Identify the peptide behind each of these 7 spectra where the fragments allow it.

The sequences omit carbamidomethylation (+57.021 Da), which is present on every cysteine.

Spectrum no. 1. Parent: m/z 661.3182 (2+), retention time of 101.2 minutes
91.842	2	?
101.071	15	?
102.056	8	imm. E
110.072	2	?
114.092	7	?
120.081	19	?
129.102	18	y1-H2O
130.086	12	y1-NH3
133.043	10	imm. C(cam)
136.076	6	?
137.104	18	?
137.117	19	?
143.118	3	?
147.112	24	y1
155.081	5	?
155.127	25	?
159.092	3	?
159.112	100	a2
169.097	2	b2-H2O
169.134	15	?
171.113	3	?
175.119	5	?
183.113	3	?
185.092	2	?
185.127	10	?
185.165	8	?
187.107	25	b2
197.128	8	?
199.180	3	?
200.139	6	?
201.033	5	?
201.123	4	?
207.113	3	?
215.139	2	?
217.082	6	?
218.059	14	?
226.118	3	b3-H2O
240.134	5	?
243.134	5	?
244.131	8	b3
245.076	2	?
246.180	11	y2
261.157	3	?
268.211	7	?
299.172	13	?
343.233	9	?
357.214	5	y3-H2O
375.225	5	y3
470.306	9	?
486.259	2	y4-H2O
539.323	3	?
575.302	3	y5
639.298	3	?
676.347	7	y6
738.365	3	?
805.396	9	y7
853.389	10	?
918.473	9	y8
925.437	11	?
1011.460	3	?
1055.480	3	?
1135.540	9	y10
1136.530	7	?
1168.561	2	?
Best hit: SVGCLETAEEVK [confident, 99%]

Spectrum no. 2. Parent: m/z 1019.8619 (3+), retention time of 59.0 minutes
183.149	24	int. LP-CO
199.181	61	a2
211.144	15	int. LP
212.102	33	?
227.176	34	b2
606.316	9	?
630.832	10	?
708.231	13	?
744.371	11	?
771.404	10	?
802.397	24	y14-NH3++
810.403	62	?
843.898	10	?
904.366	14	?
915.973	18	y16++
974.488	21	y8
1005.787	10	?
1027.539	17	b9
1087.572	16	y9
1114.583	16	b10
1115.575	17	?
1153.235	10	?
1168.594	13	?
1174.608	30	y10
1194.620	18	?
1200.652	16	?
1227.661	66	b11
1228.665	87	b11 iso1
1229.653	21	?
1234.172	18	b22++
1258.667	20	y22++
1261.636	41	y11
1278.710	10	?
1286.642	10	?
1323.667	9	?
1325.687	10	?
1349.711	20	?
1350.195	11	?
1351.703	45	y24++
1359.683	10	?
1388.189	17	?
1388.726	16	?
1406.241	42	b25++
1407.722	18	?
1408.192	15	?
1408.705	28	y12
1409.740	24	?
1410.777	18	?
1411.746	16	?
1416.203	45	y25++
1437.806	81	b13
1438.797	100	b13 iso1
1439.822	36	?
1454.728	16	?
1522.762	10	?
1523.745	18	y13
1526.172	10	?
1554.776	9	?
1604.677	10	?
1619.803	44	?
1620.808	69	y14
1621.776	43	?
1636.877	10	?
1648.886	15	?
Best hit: LLEGEESRISLPLPN(deam)FSSLNLRETNLD [confident, 99%]

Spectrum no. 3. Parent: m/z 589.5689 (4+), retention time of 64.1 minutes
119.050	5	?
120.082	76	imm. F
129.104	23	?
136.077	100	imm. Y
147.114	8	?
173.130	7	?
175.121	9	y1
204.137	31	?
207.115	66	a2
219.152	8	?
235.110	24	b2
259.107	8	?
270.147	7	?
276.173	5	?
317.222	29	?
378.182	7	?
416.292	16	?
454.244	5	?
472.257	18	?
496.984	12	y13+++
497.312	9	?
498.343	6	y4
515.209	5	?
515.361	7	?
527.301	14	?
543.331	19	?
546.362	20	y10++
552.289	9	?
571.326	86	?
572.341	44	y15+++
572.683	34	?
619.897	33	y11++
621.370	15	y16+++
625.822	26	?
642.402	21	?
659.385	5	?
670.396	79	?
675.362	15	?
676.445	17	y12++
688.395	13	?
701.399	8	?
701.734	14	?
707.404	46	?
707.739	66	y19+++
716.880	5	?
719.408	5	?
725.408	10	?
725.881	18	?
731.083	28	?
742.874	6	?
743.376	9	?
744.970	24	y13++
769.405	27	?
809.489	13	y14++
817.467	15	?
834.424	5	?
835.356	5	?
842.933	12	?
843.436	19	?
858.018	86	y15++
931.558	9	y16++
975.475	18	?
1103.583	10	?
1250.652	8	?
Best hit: YAGSN(deam)FPEHIFPALVGRPIIR [likely, 65%]; else YAGSNFPEHIFPALVGRPIIR at M+1 [unlikely, 20%]
Either deamidation, or the instrument picked a heavier isotope.
Likely co-fragmented peptide: DRVTVVFSTVFKDDDDVVIGK/4 at m/z 589.31, with y1 at 147.114 | y2 at 204.137 | y3 at 317.222 | y4 at 416.292 | b4 at 472.257 | y5 at 515.361 | b5 at 571.326 | b6 at 670.396 | b7 at 817.467 | y9 at 975.475

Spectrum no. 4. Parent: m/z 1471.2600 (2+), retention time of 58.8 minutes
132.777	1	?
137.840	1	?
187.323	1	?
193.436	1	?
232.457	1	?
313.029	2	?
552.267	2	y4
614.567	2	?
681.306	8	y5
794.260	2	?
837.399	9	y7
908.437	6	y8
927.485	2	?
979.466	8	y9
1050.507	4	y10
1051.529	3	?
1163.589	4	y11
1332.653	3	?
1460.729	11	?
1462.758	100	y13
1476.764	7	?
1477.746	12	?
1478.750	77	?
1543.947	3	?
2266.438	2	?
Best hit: YSNIRGRM(ox)ESIRWLLAAAGVEFEEK [probable, 90%]

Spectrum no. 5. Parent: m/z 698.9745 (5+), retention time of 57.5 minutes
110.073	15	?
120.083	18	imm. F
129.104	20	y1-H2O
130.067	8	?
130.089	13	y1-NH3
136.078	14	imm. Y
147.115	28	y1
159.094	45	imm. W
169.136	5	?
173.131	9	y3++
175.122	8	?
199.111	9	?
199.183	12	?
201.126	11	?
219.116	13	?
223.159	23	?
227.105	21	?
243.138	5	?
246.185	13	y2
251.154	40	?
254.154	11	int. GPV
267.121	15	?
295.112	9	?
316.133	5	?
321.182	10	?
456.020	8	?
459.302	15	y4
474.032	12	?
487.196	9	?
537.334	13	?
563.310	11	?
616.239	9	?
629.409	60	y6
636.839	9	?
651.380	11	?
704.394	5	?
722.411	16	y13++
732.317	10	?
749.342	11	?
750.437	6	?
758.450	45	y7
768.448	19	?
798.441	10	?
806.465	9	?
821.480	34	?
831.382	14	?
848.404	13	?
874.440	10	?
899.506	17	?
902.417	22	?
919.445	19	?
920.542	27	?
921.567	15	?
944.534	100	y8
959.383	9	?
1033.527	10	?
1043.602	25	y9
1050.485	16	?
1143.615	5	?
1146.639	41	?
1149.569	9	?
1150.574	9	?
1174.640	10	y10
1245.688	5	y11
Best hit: LKDRPFFPGLVKYMNSGPVVAMVWEGLNVVK [probable, 90%]
Likely co-fragmented peptide: GPRPVQSVVPEMEESGAQLLLEMLTFNPHKR/5 at m/z 698.77, with y1 at 175.122 | y4 at 537.334 | y5 at 651.380 | b8 at 821.480 | b9 at 920.542 | b11 at 1146.639

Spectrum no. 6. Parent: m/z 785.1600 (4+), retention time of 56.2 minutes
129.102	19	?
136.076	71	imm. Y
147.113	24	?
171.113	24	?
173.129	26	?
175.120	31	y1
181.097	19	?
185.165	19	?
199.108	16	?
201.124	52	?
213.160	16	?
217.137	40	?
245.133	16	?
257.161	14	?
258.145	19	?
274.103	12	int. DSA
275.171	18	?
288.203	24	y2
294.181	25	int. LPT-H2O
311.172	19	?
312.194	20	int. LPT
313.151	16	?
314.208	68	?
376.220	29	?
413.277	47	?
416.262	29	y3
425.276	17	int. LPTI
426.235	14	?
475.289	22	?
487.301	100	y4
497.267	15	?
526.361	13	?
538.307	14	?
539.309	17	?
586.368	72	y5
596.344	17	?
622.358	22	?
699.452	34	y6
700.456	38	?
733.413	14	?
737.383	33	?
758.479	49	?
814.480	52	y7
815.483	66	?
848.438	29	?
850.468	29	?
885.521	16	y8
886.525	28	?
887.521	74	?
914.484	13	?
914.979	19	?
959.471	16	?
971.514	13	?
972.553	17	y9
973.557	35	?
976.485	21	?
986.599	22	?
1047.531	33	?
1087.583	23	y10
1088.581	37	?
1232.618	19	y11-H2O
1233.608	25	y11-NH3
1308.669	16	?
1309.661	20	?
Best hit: SYAKALRMLPTIIADN(deam)AGYDSADLVAQLR [likely, 65%]; else SYAKALRMLPTIIADNAGYDSADLVAQLR at M+1 [unlikely, 20%]

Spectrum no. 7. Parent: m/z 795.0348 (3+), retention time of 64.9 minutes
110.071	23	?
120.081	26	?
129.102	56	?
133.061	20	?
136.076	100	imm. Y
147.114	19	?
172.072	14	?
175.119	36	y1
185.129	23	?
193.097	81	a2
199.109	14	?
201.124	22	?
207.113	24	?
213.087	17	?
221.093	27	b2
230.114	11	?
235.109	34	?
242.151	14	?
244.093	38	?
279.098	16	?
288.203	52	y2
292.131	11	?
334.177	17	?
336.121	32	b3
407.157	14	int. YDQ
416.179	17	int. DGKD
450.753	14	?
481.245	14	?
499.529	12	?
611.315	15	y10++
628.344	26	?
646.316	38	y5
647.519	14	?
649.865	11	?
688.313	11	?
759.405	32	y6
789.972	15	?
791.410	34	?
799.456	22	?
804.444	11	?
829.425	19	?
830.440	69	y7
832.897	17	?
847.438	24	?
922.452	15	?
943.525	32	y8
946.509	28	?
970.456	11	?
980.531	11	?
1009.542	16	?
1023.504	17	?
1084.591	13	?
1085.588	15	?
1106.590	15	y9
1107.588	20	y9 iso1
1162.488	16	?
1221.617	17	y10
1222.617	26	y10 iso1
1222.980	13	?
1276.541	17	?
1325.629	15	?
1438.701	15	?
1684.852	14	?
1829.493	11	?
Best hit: GYDQYAYDGKDYIALNEDLR at M+1 [probable, 90%]

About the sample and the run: organism=Homo sapiens. Fragmentation by HCD.